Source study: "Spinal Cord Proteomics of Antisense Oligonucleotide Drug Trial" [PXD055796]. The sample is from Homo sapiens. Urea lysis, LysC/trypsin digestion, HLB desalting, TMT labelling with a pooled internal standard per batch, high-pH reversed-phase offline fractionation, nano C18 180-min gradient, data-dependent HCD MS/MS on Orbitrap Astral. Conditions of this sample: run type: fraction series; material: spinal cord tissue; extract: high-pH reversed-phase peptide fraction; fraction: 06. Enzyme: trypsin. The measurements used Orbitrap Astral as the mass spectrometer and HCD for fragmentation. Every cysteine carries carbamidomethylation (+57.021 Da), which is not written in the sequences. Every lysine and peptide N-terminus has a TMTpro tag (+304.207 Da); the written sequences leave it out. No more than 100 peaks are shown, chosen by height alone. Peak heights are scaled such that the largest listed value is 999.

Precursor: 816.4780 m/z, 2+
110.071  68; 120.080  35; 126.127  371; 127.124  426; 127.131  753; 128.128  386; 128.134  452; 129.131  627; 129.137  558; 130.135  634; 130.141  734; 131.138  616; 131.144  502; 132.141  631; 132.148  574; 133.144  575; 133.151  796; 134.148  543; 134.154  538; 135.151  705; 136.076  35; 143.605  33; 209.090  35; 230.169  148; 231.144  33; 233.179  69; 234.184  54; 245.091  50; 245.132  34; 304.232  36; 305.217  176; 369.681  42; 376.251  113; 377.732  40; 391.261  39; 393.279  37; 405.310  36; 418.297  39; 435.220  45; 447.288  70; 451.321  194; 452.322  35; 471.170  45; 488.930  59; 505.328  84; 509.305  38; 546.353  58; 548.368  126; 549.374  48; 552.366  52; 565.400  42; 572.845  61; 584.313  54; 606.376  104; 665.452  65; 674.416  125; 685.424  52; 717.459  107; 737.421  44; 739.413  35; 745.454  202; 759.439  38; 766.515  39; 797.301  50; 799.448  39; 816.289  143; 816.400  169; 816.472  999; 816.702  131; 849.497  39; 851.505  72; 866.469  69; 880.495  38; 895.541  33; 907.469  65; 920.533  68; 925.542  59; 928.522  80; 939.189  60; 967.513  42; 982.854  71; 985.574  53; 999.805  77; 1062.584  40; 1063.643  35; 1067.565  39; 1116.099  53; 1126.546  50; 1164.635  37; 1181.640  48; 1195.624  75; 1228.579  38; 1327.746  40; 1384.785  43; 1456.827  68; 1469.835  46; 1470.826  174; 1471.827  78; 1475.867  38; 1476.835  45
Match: SLTMETLTK (prob. 0.90)
Molecular formula: C59[13C]14H128N12[15N]4O22S | Share of listed intensity explained: 68% | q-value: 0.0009 | Species: Homo sapiens | Measured neutral mass: 1630.941 Da | Peptide ends: one end was not made by the enzyme | Order not fixed by the main ion series: S1-L2
Identified fragments: y1+ (451.321) | y2+ (552.366) | y3+ (665.452) | y5+ (895.541) | b2+ (505.328) | b3+ (606.376) | b4+ (737.421) | b5+ (866.469) | b6+ (967.513) | b8+ (1181.640) | b7-H2O+ (1062.584) | cleaved tag (305.217) | reporter ion (126.127) | reporter ion (127.124) | reporter ion (127.131) | reporter ion (128.128) | reporter ion (128.134) | reporter ion (129.131) | reporter ion (129.137) | reporter ion (130.135) | reporter ion (130.141) | reporter ion (131.138) | reporter ion (131.144) | reporter ion (132.141) | reporter ion (132.148) | reporter ion (133.144) | reporter ion (133.151) | reporter ion (134.148) | reporter ion (134.154) | reporter ion (135.151) | y1+ isotope (452.322)